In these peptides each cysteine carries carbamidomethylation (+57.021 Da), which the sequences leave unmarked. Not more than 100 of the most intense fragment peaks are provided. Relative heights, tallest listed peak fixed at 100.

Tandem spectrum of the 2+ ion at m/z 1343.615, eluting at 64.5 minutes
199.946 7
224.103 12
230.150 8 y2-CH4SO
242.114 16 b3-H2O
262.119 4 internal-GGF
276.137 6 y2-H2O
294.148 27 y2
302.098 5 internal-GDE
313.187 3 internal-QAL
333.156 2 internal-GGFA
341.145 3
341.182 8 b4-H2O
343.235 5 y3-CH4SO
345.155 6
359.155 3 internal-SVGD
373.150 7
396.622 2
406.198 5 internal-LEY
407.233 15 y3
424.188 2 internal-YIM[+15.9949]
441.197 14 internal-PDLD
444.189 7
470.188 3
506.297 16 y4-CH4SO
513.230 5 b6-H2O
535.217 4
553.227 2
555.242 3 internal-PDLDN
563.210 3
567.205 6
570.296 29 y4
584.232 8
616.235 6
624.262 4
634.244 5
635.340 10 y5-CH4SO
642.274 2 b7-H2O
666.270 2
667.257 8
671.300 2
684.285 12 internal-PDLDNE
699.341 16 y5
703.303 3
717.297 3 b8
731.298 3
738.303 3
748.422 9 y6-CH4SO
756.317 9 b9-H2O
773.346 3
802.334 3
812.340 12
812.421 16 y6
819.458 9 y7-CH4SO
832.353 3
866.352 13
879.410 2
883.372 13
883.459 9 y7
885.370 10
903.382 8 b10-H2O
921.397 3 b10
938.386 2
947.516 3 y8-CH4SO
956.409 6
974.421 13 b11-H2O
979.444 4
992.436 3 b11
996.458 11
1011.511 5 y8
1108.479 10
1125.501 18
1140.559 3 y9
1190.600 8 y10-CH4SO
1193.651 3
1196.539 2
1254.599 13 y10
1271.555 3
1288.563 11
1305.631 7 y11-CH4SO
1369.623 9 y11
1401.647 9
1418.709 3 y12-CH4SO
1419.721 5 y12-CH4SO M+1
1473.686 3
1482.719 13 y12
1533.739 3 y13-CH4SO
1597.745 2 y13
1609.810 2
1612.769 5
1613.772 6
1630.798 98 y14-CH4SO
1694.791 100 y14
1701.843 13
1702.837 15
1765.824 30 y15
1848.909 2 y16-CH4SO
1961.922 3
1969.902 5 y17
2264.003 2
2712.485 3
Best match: ATSVGDEGGFAPDLDNEQALEYIM[+15.9949]K 99%
Modifications: oxidation on M24 | Chemical formula: C115H176N28O44S | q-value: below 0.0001 | Residues the ladder does not order: A1-G8, G9-F10, M24-K25

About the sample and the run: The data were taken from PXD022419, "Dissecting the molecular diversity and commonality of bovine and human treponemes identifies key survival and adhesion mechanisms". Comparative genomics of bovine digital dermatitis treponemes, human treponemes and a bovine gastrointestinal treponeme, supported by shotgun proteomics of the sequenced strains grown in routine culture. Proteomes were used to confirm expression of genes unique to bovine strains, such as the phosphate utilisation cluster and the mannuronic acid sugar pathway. Experimental condition: organism: Treponema phagedenis; material: cell pellet. Proteins were digested with trypsin. The mass spectrometer used for acquisition was Q Exactive.